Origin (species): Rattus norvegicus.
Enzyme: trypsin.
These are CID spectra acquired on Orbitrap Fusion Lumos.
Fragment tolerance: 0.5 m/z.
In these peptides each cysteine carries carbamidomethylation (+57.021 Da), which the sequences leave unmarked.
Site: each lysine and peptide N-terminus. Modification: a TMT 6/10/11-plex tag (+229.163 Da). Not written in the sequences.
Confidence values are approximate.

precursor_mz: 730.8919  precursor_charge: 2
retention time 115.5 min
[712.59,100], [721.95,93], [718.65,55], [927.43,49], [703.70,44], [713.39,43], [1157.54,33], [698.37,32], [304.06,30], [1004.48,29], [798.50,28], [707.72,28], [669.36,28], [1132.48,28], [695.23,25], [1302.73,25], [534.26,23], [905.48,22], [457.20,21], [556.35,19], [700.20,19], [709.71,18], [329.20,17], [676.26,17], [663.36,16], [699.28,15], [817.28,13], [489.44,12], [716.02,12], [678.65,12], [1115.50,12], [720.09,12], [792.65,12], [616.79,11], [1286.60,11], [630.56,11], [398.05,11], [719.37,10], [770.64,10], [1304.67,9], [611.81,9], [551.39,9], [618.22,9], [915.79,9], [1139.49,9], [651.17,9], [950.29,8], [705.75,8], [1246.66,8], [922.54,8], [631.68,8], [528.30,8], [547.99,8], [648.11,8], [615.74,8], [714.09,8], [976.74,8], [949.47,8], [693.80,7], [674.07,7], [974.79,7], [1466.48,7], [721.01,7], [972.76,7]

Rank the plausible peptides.
  VQVIEETEER [99%]

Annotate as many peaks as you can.
ion	m/z
y2 +ER	304.06
y4 +TE	534.26
y5 +E	663.36
y7 +IE	905.48
y8 +V	1004.48
y9 +Q	1132.48
b1 +V	329.20
b2 +Q	457.20
b3 +V	556.35
b4 +I	669.36
b5 +E	798.50
b6 +E	927.43
b8 +TE	1157.54
b9 +E	1286.60
y9-NH3	1115.50
b8-H2O	1139.49
a3	528.30
prec-H2O²⁺	721.95

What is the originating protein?
Epiplakin 1 (Eppk1, A0A8I6AHY5), residues 2682 to 2691.

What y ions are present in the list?
y2, y4, y5, y7, y8 and y9.